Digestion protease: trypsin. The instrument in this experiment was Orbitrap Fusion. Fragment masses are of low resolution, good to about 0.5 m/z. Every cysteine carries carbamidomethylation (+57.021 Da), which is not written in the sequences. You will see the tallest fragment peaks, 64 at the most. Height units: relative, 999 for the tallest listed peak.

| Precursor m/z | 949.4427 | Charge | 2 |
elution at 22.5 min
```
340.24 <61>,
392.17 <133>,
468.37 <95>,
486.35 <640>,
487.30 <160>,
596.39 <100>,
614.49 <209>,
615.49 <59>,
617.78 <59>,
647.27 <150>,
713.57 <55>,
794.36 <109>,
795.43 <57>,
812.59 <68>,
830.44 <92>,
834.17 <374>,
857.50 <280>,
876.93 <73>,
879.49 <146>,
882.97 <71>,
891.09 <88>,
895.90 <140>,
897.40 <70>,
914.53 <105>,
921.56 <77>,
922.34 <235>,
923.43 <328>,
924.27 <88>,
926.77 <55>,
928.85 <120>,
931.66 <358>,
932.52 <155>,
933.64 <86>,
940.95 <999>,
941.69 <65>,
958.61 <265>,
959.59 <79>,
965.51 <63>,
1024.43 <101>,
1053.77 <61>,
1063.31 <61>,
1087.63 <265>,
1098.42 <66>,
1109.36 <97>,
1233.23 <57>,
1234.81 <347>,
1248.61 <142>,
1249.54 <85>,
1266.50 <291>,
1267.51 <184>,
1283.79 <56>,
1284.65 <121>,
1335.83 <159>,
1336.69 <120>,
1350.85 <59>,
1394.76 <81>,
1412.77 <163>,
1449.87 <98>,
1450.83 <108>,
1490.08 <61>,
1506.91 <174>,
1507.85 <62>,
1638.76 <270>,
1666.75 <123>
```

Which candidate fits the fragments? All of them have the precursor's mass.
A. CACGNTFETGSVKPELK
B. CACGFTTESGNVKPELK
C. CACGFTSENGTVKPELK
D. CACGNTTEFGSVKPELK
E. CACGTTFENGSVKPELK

A - CACGNTFETGSVKPELK. A count of matched b and y ions gives 18 for A, 12 for B, 12 for C, 16 for D and 13 for E.

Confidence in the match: very strong
Annotated peaks: b3 at 392.17, y4-H2O at 468.37, y4 at 486.35, y4 13C at 487.30, y5-H2O at 596.39, y5 at 614.49, y5 13C at 615.49, y11++ at 617.78, b6-NH3 at 647.27, y6 at 713.57, b7-NH3 at 794.36, b7-NH3 13C at 795.43, y15++ at 834.17, y8 at 857.50, b8-H2O at 922.34, b8-NH3 at 923.43, b8-NH3 13C at 924.27, y9-NH3 at 941.69, y9 at 958.61, y9 13C at 959.59, b9-NH3 at 1024.43, y10 at 1087.63, b10 at 1098.42, y11 at 1234.81, b12-H2O at 1266.50, b12 at 1284.65, y12 at 1335.83, y12 13C at 1336.69, b13 at 1412.77, y13 at 1449.87, y13 13C at 1450.83, y14 at 1506.91, y14 13C at 1507.85, b15 at 1638.76, y15 at 1666.75